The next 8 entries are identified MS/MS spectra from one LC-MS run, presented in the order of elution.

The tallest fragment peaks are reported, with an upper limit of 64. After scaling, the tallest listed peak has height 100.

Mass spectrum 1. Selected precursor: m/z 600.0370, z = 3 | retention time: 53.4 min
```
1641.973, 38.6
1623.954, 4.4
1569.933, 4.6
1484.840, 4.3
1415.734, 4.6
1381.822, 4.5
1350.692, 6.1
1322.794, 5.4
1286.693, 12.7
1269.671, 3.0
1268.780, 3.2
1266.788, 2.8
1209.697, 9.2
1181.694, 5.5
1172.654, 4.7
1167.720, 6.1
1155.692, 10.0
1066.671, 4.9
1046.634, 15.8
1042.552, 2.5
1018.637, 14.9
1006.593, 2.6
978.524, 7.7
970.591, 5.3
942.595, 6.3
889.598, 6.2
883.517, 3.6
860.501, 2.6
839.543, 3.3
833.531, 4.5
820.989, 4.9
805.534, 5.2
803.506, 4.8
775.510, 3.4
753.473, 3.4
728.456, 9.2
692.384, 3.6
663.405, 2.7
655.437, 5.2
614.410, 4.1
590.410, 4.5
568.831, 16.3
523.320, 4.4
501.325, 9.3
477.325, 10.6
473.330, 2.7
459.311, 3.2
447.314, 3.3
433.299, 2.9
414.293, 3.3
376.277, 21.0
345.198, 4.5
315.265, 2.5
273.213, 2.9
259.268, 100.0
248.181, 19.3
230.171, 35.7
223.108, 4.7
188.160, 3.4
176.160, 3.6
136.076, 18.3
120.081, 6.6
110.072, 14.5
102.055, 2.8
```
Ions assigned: 102.055 = E immonium; 136.076 = Y immonium; 230.171 = whole tag; 345.198 = b1; 376.277 = y1; 459.311 = y2-18; 477.325 = y2; 523.320 = b5^2; 590.410 = y3; 753.473 = y4; 775.510 = a3; 803.506 = b3
Match: (+229.16)-DK(+229.16)TIEYLTK(+229.16)
How sure: 90%
Other candidates: none in contention
Chemical formula: C74[13C]12H143N14[15N]3O23; Calculated monoisotopic mass: 1797.0856 Da; Bond coverage: 6 of 8; Protein: N-acetylmuramyl-L-alanine amidase (amiE, O05213); Organism: Bacillus subtilis; Measured neutral mass: 1797.089 Da; Order not fixed by the main ion series: K2-T3, I4-E5

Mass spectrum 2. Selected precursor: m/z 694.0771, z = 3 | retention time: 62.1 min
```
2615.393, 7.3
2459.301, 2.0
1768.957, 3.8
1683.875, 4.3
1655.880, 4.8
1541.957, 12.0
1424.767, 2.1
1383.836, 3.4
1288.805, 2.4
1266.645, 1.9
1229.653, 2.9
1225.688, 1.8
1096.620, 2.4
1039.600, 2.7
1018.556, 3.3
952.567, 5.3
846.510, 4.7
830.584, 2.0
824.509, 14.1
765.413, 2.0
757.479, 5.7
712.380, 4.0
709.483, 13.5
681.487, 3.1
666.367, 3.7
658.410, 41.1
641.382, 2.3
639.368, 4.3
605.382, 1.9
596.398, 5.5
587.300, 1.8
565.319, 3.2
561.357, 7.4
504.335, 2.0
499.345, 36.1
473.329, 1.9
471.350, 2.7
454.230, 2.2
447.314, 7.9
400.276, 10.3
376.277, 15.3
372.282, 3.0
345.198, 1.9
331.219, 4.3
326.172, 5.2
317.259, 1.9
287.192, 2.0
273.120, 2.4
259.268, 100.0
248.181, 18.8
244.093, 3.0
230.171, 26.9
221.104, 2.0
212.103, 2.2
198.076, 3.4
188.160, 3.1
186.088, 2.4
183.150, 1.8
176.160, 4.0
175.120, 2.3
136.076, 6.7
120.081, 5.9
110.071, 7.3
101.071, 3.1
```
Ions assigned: 101.071 = Q immonium; 230.171 = whole tag; 273.120 = internal QSG; 287.192 = b1; 326.172 = internal PID; 372.282 = a2; 376.277 = y1; 400.276 = b2; 447.314 = y2; 454.230 = internal PIDQ; 471.350 = a3; 499.345 = b3; 561.357 = y3; 596.398 = b4; 641.382 = y4-17; 658.410 = y4; 681.487 = a5; 709.483 = b5; 757.479 = y5; 824.509 = b6; 952.567 = b7; 1039.600 = b8; 1096.620 = b9
Match: (+229.16)-GIVPIDQSGQVVPNAK(+229.16)
How sure: 99%
Other candidates: none in contention
Chemical formula: C87[13C]8H160N22[15N]2O27; Calculated monoisotopic mass: 2079.2094 Da; Bond coverage: 14 of 15; Protein: Uncharacterized isochorismatase family protein YwoC (ywoC, P94573); Organism: Bacillus subtilis; Measured neutral mass: 2079.209 Da; Order not fixed by the main ion series: Q10-V11

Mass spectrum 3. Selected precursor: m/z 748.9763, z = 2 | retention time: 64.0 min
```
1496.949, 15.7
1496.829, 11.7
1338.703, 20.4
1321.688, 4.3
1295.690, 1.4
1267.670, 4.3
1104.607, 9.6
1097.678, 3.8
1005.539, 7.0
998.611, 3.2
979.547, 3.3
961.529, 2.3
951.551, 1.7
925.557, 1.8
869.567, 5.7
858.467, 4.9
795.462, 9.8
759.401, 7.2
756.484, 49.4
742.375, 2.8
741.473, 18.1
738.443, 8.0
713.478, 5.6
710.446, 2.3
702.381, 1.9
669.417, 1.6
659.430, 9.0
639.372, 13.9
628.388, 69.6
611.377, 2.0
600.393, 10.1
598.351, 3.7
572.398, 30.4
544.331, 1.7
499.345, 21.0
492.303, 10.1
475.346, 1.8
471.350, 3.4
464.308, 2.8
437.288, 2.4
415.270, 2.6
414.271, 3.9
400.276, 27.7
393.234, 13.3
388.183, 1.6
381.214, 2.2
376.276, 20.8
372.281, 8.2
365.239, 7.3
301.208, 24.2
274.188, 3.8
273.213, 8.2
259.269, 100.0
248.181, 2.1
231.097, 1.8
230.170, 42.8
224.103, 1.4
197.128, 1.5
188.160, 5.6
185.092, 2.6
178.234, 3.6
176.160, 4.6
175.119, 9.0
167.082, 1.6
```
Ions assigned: 167.082 = internal PS-18; 185.092 = internal PS; 197.128 = internal PV; 230.170 = whole tag; 273.213 = a1; 301.208 = b1; 372.281 = a2; 376.276 = y1; 381.214 = internal PSPV; 400.276 = b2; 471.350 = a3; 475.346 = y2; 499.345 = b3; 572.398 = y3; 600.393 = a4; 628.388 = b4; 659.430 = y4; 713.478 = a5; 741.473 = b5; 756.484 = y5; 869.567 = y6; 925.557 = b7; 998.611 = y7; 1097.678 = y8; 1496.949 = parent
Match: (+229.16)-AVVEIPSPVK(+229.16)
How sure: 99%
Other candidates: none in contention
Chemical formula: C64[13C]8H123N13[15N]2O18; Calculated monoisotopic mass: 1495.9380 Da; Bond coverage: 9 of 9; Protein: Dihydrolipoyllysine-residue acetyltransferase component of pyruvate dehydrogenase complex (pdhC, P21883); Organism: Bacillus subtilis; Measured neutral mass: 1495.938 Da; Order not fixed by the main ion series: none
Probably co-isolated: (+229.16)-YVFVGPSITER, charge 2, m/z 748.92; its peaks: 175.119 = y1; 492.303 = b2; 639.372 = b3; 702.381 = y6; 738.443 = b4; 759.401 = y7; 795.462 = b5; 858.467 = y8; 979.547 = b7; 1005.539 = y9; 1104.607 = y10

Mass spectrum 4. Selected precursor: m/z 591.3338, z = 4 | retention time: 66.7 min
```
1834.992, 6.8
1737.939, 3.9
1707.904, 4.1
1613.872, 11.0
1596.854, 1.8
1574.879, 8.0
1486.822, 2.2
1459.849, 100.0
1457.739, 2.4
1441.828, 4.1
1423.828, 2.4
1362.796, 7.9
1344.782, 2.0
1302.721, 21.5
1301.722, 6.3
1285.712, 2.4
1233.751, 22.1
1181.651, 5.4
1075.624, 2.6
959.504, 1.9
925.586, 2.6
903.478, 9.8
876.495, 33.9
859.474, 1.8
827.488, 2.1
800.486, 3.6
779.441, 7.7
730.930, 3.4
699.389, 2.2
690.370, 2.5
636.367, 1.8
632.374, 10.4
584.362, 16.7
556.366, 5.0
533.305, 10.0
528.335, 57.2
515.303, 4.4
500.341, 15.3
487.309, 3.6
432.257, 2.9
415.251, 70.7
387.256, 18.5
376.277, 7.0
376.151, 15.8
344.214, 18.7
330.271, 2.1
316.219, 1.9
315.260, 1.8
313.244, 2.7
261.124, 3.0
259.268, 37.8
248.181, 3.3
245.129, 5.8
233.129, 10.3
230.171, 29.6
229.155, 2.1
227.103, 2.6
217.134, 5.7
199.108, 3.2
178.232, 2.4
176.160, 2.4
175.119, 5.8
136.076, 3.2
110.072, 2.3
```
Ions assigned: 136.076 = Y immonium; 175.119 = y1; 199.108 = internal PE-28; 217.134 = internal PF-28; 227.103 = internal PE; 230.171 = whole tag; 233.129 = internal PY-28; 245.129 = internal PF; 261.124 = internal PY; 316.219 = a1; 344.214 = b1; 376.151 = internal PYD; 387.256 = a2; 415.251 = b2; 432.257 = y4; 487.309 = internal EK(+229.16); 500.341 = a3; 528.335 = b3; 533.305 = y5; 584.362 = internal PEK(+229.16); 632.374 = y6; 699.389 = internal DPEK(+229.16); 779.441 = y7; 859.474 = y8-17; 876.495 = y8; 903.478 = b6; 959.504 = internal PYDPEK(+229.16); 1233.751 = y9; 1344.782 = y10-18; 1362.796 = y10; 1441.828 = y11-18; 1459.849 = y11; 1486.822 = b9; 1574.879 = y12; 1737.939 = y13; 1834.992 = y14
Match: (+229.16)-NAIPYDPEK(+229.16)PFVTSGIR
How sure: 99%
Other candidates: none in contention
Chemical formula: C103[13C]8H174N24[15N]2O30; Calculated monoisotopic mass: 2361.3098 Da; Bond coverage: 14 of 16; Protein: Serine hydroxymethyltransferase (glyA, P39148); Organism: Bacillus subtilis; Measured neutral mass: 2361.306 Da; Order not fixed by the main ion series: S14-I16

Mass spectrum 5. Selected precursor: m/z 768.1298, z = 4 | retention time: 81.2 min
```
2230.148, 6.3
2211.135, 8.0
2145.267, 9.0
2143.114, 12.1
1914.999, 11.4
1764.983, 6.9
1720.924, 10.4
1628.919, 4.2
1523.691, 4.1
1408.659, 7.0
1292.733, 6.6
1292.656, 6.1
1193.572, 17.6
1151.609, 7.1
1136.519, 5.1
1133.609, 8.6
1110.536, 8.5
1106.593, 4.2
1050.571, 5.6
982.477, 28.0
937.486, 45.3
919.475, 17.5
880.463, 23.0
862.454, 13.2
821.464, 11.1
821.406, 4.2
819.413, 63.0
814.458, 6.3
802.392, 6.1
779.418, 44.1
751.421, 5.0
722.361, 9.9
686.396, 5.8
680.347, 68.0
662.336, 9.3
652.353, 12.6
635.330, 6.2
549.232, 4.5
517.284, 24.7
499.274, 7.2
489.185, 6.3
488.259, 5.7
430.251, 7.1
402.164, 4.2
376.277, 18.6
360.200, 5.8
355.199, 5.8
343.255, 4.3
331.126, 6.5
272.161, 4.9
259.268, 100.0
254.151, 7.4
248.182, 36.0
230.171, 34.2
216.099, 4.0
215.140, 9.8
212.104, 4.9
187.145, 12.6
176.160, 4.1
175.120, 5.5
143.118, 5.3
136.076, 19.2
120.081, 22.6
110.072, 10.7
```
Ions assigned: 120.081 = F immonium; 136.076 = Y immonium; 187.145 = internal IT-28; 215.140 = internal IT; 230.171 = whole tag; 254.151 = internal TGI-18; 272.161 = internal TGI; 360.200 = y4; 430.251 = b2; 488.259 = y5; 499.274 = b3-18; 517.284 = b3; 635.330 = y6; 652.353 = a4; 662.336 = b4-18; 680.347 = b4; 722.361 = y7; 751.421 = a5; 779.418 = b5; 802.392 = y8-17; 819.413 = y8; 862.454 = b6-18; 880.463 = b6; 919.475 = b7-18; 937.486 = b7; 982.477 = y9; 1050.571 = b8; 1110.536 = y10; 1133.609 = b9-18; 1151.609 = b9; 1193.572 = y11-18; 1408.659 = y14-64; 1523.691 = y15-64
Match: (+229.16)-EASYVTGITLFADGGM(+15.99)TQYPSFQAGRG
How sure: 99%
Other candidates: none in contention
Chemical formula: C133[13C]4H206N33[15N]O44S; Calculated monoisotopic mass: 3068.4752 Da; Bond coverage: 15 of 26; Protein: Glucose 1-dehydrogenase (gdh, P12310); Organism: Bacillus subtilis; Measured neutral mass: 3068.490 Da; Order not fixed by the main ion series: E1-A2, L10-T17, A24-G27

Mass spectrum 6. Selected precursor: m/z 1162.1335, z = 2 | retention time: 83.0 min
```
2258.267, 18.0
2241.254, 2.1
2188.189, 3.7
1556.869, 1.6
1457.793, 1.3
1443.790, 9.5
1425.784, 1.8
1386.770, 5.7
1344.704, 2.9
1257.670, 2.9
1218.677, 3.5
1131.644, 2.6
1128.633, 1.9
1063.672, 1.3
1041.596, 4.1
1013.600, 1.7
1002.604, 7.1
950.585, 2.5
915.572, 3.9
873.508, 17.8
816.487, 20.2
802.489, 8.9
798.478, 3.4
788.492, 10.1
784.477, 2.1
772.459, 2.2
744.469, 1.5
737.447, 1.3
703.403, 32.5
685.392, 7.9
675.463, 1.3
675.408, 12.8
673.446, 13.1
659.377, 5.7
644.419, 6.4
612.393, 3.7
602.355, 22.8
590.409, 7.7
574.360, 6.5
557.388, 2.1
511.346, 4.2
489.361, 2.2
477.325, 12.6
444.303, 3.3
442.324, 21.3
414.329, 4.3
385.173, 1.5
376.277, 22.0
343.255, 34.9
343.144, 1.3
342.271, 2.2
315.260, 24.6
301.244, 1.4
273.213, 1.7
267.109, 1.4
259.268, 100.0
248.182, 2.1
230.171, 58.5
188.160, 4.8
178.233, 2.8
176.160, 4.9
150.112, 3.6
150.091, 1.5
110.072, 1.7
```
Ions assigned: 230.171 = whole tag; 315.260 = a1; 343.255 = b1; 376.277 = y1; 385.173 = internal PASE; 414.329 = a2; 442.324 = b2; 477.325 = y2; 574.360 = a3; 590.409 = y3; 602.355 = b3; 673.446 = y4-64; 675.408 = a4; 685.392 = b4-18; 703.403 = b4; 737.447 = y4; 788.492 = a5; 798.478 = b5-18; 802.489 = y5-64; 816.487 = b5; 873.508 = b6; 915.572 = y6-64; 1002.604 = y7-64; 1013.600 = a8; 1041.596 = b8; 1128.633 = b9; 1131.644 = y8-64; 1218.677 = y9-64; 1257.670 = b10; 1344.704 = b11; 1386.770 = y11-64; 1443.790 = y12-64; 1457.793 = b12; 1556.869 = y13-64
Match: (+229.16)-IVC(+57.02)TIGPASESIEM(+15.99)LTK(+229.16)
How sure: 99%
Other candidates: none in contention
Chemical formula: C95[13C]8H177N21[15N]2O32S2; Calculated monoisotopic mass: 2322.2581 Da; Bond coverage: 15 of 16; Protein: Pyruvate kinase (pyk, P80885); Organism: Bacillus subtilis; Measured neutral mass: 2322.252 Da; Order not fixed by the main ion series: P7-A8

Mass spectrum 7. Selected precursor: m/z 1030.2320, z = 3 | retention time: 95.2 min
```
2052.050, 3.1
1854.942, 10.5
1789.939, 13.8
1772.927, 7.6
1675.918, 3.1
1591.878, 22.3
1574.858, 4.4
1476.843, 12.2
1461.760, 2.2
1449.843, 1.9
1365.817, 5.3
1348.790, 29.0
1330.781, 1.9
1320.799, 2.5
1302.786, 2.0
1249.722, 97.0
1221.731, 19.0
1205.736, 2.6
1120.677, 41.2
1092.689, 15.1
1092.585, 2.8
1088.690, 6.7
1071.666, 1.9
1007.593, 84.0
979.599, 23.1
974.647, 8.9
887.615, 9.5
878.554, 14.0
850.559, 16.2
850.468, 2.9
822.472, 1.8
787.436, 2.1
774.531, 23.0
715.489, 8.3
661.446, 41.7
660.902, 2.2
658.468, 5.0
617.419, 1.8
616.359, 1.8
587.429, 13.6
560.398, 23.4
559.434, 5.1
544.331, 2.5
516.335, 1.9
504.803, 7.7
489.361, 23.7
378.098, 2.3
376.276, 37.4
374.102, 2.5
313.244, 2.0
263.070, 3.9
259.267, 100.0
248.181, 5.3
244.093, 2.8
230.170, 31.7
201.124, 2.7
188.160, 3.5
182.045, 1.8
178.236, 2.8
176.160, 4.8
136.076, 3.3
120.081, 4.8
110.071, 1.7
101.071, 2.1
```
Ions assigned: 101.071 = Q immonium; 120.081 = F immonium; 136.076 = Y immonium; 201.124 = internal SL; 230.170 = whole tag; 244.093 = internal QD; 263.070 = internal DM(+15.99); 376.276 = y1; 378.098 = internal DM(+15.99)D; 489.361 = y2; 559.434 = a1; 560.398 = y3; 587.429 = b1; 616.359 = b7-18^2; 658.468 = b2; 661.446 = y4; 715.489 = b3; 774.531 = y5; 787.436 = b10-18^2; 850.559 = a4; 878.554 = b4; 887.615 = y6; 974.647 = y7; 979.599 = a5; 1007.593 = b5; 1071.666 = y8-17; 1088.690 = y8; 1092.689 = a6; 1120.677 = b6; 1221.731 = a7; 1249.722 = b7; 1320.799 = a8; 1330.781 = b8-18; 1348.790 = b8; 1476.843 = b9; 1574.858 = b10-17; 1591.878 = b10; 1789.939 = b12-64
Match: (+229.16)-K(+229.16)AGYEIEVQDM(+15.99)DFNSLITALK(+229.16)
How sure: 99%
Other candidates: none in contention
Chemical formula: C130[13C]12H229N28[15N]3O42S; Calculated monoisotopic mass: 3087.6771 Da; Bond coverage: 18 of 20; Protein: Arginine-binding extracellular protein ArtP (artP, P54535); Organism: Bacillus subtilis; Measured neutral mass: 3087.674 Da; Order not fixed by the main ion series: M11-F13

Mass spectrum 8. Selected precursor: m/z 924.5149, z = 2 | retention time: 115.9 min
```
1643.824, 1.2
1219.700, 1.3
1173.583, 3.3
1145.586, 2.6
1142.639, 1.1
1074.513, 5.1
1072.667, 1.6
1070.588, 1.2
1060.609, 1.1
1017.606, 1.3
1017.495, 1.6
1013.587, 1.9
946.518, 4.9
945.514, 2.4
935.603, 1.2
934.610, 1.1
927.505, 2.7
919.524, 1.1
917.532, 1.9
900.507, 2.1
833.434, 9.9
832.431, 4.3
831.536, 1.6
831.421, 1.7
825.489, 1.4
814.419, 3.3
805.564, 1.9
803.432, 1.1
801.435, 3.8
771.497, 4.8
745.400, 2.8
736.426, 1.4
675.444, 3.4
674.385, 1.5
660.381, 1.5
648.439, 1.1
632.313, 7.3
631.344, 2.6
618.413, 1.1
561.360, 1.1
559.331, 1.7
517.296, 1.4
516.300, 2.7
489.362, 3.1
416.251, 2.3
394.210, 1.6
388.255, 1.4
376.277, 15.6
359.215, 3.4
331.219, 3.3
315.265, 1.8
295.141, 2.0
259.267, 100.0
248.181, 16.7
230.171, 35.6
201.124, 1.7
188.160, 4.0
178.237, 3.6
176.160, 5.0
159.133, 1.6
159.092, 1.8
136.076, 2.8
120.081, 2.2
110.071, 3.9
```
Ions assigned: 159.092 = W immonium; 230.171 = whole tag; 376.277 = y1; 388.255 = a1; 416.251 = b1; 489.362 = y2; 517.296 = b2; 631.344 = b3; 675.444 = y3; 803.432 = a5; 831.421 = b5; 831.536 = y5; 1017.495 = b7; 1017.606 = y7; 1074.513 = b8; 1145.586 = a9; 1173.583 = b9
Match: (+229.16)-WTNAEGEGVWIK(+229.16)
How sure: 90%
Other candidates: none in contention
Chemical formula: C80[13C]8H132N18[15N]2O23; Calculated monoisotopic mass: 1846.9983 Da; Bond coverage: 9 of 11; Protein: Vegetative catalase (katA, P26901); Organism: Bacillus subtilis; Measured neutral mass: 1847.015 Da; Order not fixed by the main ion series: A4-E5, G6-E7
Probably co-isolated: (+229.16)-TANIGDVIVC(+57.02)TVK(+229.16), charge 2, m/z 924.54; its peaks: 516.300 = b3; 736.426 = y4; 801.435 = b6; 900.507 = b7; 1013.587 = b8; 1219.700 = y9

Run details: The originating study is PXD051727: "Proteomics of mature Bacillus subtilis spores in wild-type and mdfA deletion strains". The sample was obtained from Bacillus subtilis PY79. Sample conditions: strain: PY79; material: mature spores; extract: high pH reversed-phase peptide fraction; fraction: 5. The protease used was trypsin. The instrument in this experiment was Orbitrap Fusion.